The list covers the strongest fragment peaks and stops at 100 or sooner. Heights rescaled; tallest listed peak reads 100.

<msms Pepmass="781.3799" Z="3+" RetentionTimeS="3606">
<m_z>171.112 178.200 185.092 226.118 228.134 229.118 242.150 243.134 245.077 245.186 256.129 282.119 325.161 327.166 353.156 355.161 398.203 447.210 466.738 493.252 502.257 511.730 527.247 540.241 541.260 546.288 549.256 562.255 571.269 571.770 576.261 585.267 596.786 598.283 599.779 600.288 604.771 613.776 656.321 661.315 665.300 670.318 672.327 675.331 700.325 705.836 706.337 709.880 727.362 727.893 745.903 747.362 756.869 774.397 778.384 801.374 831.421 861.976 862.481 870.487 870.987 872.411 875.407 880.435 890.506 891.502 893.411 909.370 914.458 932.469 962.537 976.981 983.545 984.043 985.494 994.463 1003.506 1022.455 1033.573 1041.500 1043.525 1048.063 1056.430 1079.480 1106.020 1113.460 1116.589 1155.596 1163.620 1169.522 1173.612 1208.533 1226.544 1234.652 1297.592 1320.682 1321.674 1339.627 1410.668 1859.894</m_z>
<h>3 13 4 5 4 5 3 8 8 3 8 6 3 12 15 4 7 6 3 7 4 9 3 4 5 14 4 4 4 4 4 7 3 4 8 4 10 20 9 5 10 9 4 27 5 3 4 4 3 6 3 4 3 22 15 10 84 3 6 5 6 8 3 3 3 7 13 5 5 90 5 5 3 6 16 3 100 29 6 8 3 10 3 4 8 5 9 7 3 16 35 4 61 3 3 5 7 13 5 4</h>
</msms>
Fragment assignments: int. GI = 171.112 | int. PS = 185.092 | int. LD = 229.118 | int. GAL = 242.150 | y2-H2O = 243.134 | int. DE = 245.077 | int. APS = 256.129 | b3 = 282.119 | a4 = 325.161 | b4 = 353.156 | b10++ = 447.210 | y8++ = 466.738 | y9-H2O++ = 493.252 | y9++ = 502.257 | b11++ = 511.730 | int. PSGALD = 541.260 | y4 = 546.288 | b12++ = 585.267 | b13-H2O++ = 604.771 | b13++ = 613.776 | b14-H2O++ = 661.315 | b8 = 665.300 | b14++ = 670.318 | y5 = 675.331 | b15++ = 705.836 | b15++ isotope = 706.337 | b16-H2O++ = 747.362 | y6 = 774.397 | b9 = 778.384 | y7 = 831.421 | b10-H2O = 875.407 | b10 = 893.411 | y8-H2O = 914.458 | y8 = 932.469 | b20++ = 976.981 | y9-H2O = 985.494 | a11 = 994.463 | y9 = 1003.506 | b11 = 1022.455 | b21++ = 1041.500 | b22++ = 1106.020 | y10 = 1116.589 | y11-H2O = 1155.596 | b12 = 1169.522 | y11 = 1173.612 | b13-H2O = 1208.533 | b13 = 1226.544 | y12 = 1320.682 | b14 = 1339.627 | b15 = 1410.668
Putative peptide: GSHAPSGALDEFGIATGVEREEL - 0.99
Elemental formula: C100H156N28O37
Calculated monoisotopic mass: 2341.1186 Da
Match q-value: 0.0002
Protein match: Cytochrome c oxidase subunit Vb (LOC112274685, A9SP33)
Protein's organism: Physcomitrium patens
Precursor neutral mass: 2341.118 Da
Order not fixed by the main ion series: G1-H3, P5-A8

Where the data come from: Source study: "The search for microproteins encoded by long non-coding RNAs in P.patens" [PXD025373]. The origin of the sample is Physcomitrium patens. Conditions of this sample: material: gametophore; extract: endogenous peptides. Was there a digestion step? No, the peptides were measured without protease treatment. MS instrument: Q Exactive HF | fragmentation: HCD.